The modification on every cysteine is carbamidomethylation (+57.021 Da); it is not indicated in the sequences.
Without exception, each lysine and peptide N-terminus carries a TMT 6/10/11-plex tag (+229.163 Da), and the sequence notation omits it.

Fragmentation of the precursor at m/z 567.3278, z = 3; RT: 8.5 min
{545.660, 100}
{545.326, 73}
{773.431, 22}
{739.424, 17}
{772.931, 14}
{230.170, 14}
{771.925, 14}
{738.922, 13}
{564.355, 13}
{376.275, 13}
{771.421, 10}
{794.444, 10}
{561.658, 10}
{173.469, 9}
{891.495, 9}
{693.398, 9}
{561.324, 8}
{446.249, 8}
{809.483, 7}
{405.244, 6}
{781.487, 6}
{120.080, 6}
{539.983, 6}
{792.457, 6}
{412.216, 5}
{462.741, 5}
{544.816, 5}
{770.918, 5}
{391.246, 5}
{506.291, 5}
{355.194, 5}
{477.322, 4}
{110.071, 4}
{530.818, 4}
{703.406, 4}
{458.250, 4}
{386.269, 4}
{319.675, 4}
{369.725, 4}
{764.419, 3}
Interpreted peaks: 376.275 = y1+; 477.322 = y2+; 564.355 = y3+; 693.398 = y4+; 794.444 = y5+; 891.495 = y6+; 446.249 = y6++; 386.269 = b1+; 369.725 = b5++; 809.483 = b6+; 405.244 = b6++; 792.457 = b6-NH3+; 781.487 = a6+; 561.324 = precursor-H2O+++; 561.658 = precursor-NH3+++; 230.170 = whole tag
Top candidate: RPPSAAPTESTK
Probability: 99%
Modifications: only the fixed ones; Formula: C68[13C]8H128N18[15N]2O23; Error: -3.2 ppm; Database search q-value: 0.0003; Organism: Chaetomium thermophilum

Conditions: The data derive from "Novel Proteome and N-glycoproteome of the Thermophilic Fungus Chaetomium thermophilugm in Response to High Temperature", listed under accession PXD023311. Sampled organism(s): Thermochaetoides thermophila. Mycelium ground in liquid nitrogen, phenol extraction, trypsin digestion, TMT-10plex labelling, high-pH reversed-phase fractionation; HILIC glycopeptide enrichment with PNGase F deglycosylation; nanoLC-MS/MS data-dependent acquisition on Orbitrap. Sample details: strain: CGMCC 3.17990; material: mycelium; medium: CCM medium; time: 3 days growth; temperature: 30, 50 and 55 °C mixed in one TMT set; fraction: 7. The protease here was trypsin. Instrument = Q Exactive Plus; fragmentation = HCD.